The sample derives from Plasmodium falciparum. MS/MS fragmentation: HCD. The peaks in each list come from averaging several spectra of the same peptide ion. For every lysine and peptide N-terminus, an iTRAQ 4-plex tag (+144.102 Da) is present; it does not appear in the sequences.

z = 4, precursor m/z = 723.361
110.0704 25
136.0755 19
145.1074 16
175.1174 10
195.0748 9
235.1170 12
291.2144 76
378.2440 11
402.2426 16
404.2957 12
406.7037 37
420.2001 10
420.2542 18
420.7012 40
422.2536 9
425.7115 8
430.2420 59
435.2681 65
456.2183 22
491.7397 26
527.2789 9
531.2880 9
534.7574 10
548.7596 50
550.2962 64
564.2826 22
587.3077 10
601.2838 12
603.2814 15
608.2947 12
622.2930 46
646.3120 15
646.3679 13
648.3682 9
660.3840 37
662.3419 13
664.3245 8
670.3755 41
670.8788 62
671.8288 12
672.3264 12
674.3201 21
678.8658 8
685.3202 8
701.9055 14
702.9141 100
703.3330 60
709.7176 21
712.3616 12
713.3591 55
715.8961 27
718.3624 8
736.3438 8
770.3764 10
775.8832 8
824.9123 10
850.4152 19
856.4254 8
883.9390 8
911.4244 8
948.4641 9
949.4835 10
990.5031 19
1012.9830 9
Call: GIDSEGHAANFVETEQIVHYNGSK (confident)
Mods: only the fixed ones | Calculated monoisotopic mass: 2889.4137 Da | Explained intensity: 45% | Order not fixed by the main ion series: G1-D3, S4-E5, T14-Q16, I17-H19, Y20-N21
Fragment assignments: H immonium 110.0704; Y immonium 136.0755; tag ion 145.1074; y1 291.2144; y2 378.2440; a3 402.2426; b7^2 420.7012; b3 430.2420; y3 435.2681; b8^2 456.2183; b9^2 491.7397; y8^2 531.2880; b10^2 548.7596; b11^2 622.2930; b5 646.3120; b12^2 671.8288; b12^2 M+1 672.3264; b6-H2O 685.3202; b6 703.3330; y5 712.3616; b13^2 736.3438; b8 911.4244; y16^2 990.5031; b18-NH3^2 1012.9830